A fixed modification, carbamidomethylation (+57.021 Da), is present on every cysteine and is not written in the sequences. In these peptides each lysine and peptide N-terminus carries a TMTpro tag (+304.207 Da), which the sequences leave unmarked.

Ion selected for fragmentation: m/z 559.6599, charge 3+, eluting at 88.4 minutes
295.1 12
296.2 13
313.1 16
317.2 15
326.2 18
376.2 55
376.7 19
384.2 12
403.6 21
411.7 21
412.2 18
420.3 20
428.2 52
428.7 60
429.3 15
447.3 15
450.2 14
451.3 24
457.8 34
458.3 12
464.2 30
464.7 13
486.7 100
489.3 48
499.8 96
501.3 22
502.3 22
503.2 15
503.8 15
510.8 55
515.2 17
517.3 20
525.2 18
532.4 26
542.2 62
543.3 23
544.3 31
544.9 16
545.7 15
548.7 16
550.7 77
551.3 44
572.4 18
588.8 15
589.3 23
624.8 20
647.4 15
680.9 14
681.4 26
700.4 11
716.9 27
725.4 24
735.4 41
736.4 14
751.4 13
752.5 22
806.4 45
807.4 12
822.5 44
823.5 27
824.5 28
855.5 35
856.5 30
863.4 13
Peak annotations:
y3 +AAR 317.2
y5 +AL 501.3
y6 +A 572.4
y9 +PSV 855.5
y9++ 428.7
b1 +D 420.3
b4 +LFA 751.4
b5 +A 822.5
b7++ +PS 503.8
b9++ +VA 588.8
b11++ +AL 680.9
b8-H2O++ 544.3
b5 iso1 823.5
Peptide candidates:
* DLFAAPSVAALAAR (confidence 90%)
Modified residues: only the fixed ones; Calculated mass: 1675.9582 Da; Backbone bonds with an ion: 7 of 13; Protein: Siderophore biosynthesis non-ribosomal peptide synthetase modules, Bacillibactin synthetase component F (KY5_0487c, A0A291Q1Y7); Taxon: Streptomyces formicae

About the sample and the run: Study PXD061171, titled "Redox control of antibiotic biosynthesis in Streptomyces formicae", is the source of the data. Organism(s): Streptomyces formicae. The protease here was trypsin. The instrument in this experiment was Orbitrap Eclipse; ions were fragmented by CID. MS2 resolution: low (0.5 m/z tolerance).